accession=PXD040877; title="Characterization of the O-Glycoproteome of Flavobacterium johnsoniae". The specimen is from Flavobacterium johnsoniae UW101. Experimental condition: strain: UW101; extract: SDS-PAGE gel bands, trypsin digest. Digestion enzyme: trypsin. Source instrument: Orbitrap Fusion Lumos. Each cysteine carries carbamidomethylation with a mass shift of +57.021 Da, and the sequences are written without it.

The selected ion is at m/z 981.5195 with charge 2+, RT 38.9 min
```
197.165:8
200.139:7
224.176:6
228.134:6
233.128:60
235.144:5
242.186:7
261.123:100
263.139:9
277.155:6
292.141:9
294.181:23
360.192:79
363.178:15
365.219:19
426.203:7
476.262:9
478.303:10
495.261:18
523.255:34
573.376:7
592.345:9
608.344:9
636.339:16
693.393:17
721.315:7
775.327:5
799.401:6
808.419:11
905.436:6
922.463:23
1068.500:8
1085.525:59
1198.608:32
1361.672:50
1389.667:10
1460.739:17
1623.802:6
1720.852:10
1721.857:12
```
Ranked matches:
- KLPYVYIYNDTNLAFK [99%]
PTMs: none | Formula: C95H140N20O25 | Calculated mass: 1961.0299 Da | Precursor mass error: -2.8 ppm | Bond coverage: 13 of 15 | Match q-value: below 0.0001 | From protein: Hypothetical lipoprotein (Fjoh_1393, A5FK44) | Order not fixed by the main ion series: K1-L2, F15-K16
Ion assignments:
```
197.165:8 none
200.139:7 internal NL-CO
224.176:6 b2-H2O
228.134:6 internal NL
233.128:60 internal PY-CO
235.144:5 internal YV-CO
242.186:7 b2
261.123:100 internal PY
263.139:9 internal YV
277.155:6 y2-NH3
292.141:9 none
294.181:23 y2
360.192:79 internal PYV
363.178:15 none
365.219:19 y3
426.203:7 internal YVY
476.262:9 none
478.303:10 y4
495.261:18 none
523.255:34 internal PYVY
573.376:7 none
592.345:9 y5
608.344:9 none
636.339:16 internal PYVYI
693.393:17 y6
721.315:7 none
775.327:5 none
799.401:6 internal PYVYIY
808.419:11 y7
905.436:6 y8-NH3
922.463:23 y8
1068.500:8 y9-NH3
1085.525:59 y9
1198.608:32 y10
1361.672:50 y11
1389.667:10 none
1460.739:17 y12
1623.802:6 y13
1720.852:10 y14
1721.857:12 y14 isotope
```